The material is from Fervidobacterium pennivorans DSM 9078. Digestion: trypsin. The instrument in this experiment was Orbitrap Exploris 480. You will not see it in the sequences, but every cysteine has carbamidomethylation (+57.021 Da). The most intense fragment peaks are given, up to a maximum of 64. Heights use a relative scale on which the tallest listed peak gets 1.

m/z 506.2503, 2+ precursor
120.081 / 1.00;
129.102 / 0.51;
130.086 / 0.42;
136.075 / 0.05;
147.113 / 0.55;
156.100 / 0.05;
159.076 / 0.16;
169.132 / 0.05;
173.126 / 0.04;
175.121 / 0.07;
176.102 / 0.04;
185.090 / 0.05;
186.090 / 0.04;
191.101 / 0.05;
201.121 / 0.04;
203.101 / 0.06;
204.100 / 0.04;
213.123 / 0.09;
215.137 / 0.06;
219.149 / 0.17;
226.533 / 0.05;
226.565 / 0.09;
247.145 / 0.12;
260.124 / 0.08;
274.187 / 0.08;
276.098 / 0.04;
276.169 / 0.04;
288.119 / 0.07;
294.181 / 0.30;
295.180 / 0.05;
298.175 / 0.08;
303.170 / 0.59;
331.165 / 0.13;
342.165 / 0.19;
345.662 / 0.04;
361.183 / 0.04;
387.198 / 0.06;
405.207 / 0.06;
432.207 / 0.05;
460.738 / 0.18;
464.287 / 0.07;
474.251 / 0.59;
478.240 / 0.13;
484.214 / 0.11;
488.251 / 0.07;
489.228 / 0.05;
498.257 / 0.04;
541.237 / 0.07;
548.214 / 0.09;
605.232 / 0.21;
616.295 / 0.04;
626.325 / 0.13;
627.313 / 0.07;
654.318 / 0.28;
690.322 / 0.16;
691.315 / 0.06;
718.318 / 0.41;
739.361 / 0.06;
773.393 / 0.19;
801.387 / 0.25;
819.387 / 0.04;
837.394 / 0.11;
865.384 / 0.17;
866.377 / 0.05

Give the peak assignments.
147.113 [y1+ +K] | 294.181 [y2+ +F] | 464.287 [y4+ +GL] | 548.214 [b4+] | 605.232 [b5+ +G] | 718.318 [b6+ +L] | 865.384 [b7+ +F] | 129.102 [y1-H2O+] | 130.086 [y1-NH3+] | 276.169 [y2-H2O+] | 484.214 [b4-CH4SO+] | 541.237 [b5-CH4SO+] | 654.318 [b6-CH4SO+] | 801.387 [b7-CH4SO+] | 690.322 [a6+] | 837.394 [a7+] | 474.251 [precursor-CH4SO++] | 120.081 [immonium F]

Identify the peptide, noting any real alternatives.
1. M(ox)REDGLFK, 99%

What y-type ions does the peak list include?
y1, y2 and y4.

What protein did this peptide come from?
D-Lysine 5,6-aminomutase alpha subunit (Ferpe_0545, H9UAZ0), residues 471 to 478.